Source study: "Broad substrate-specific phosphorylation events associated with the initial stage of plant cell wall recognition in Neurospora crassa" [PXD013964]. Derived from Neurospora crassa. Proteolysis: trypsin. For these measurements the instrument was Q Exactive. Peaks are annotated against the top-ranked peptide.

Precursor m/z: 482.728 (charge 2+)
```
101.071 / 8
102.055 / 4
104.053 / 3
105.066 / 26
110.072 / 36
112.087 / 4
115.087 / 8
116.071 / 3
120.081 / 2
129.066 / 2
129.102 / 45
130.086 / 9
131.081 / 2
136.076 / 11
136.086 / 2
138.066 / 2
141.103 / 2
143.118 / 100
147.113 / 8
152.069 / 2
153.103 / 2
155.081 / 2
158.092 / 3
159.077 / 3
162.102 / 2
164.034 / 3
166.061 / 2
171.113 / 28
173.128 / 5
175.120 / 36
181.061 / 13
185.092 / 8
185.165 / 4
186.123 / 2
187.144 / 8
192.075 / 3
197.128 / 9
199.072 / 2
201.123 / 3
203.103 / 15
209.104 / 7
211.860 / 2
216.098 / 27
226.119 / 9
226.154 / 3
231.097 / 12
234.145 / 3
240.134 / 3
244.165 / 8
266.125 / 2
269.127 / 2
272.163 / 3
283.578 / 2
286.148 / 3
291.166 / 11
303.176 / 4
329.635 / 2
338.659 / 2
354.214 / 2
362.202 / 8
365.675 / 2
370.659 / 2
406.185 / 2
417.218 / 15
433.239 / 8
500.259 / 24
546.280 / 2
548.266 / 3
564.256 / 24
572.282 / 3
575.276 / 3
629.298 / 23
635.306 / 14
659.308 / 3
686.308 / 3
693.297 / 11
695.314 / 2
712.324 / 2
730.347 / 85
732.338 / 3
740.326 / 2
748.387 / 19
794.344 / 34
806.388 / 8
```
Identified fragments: {"y1": 175.120, "y2": 303.176, "y3": 417.218, "y4": 564.256, "y5": 693.297, "y6": 794.344, "b2": 171.113, "b3": 272.163, "y1-NH3": 158.092, "y2-NH3": 286.148, "y4-CH4SO": 500.259, "y5-CH4SO": 629.298, "y6-CH4SO": 730.347, "b2-H2O": 153.103, "a2": 143.118, "a3": 244.165, "imm Q": 101.071, "imm E": 102.055, "imm M": 104.053, "imm R-NH3": 112.087}
Best match: AVTEM[Oxidation]NQR
Confidence in the match: firm
Other possibilities: none
PTMs: oxidation on M5 | Chemical formula: C37H65N13O15S | Monoisotopic mass: 963.4444 Da | Explained intensity: 50% | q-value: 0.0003 | Protein: Polyadenylate-binding protein, cytoplasmic and nuclear (pabp-1, Q7S6N6) | Species: Neurospora crassa | Neutral mass: 963.441 Da | Residues whose order the peaks leave open: A1-V2